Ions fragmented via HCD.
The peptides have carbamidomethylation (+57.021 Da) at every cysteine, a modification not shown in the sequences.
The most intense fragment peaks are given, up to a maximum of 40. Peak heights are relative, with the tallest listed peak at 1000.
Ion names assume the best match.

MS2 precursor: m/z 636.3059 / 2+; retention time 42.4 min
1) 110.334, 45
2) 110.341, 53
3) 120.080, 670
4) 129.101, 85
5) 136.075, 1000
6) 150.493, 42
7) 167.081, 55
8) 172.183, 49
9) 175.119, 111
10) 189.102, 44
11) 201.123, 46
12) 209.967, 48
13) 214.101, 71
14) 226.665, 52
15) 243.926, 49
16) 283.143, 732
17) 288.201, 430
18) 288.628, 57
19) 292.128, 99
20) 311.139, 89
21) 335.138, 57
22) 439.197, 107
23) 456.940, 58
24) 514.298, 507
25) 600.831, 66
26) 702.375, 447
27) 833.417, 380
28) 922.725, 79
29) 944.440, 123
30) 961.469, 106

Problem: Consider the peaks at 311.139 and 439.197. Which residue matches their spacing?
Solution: That is a gap of 128.058, so it matches glutamine (Q) (residue mass 128.059).

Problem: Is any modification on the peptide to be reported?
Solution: No modifications to list.

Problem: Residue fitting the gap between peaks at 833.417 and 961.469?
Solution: Observed 128.052, residue mass 128.059, matched to glutamine (Q).

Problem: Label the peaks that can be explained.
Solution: [(175.12, "y1 +R"), (288.20, "y2 +I"), (514.30, "y4 +PE"), (702.38, "y6 +ST"), (833.42, "y7 +M"), (961.47, "y8 +Q"), (311.14, "b2 +FY"), (439.20, "b3 +Q"), (944.44, "y8-NH3"), (283.14, "a2"), (292.13, "internal YQ"), (120.08, "immonium F"), (136.08, "immonium Y")]

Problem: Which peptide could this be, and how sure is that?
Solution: FYQMSTPEIR, 99%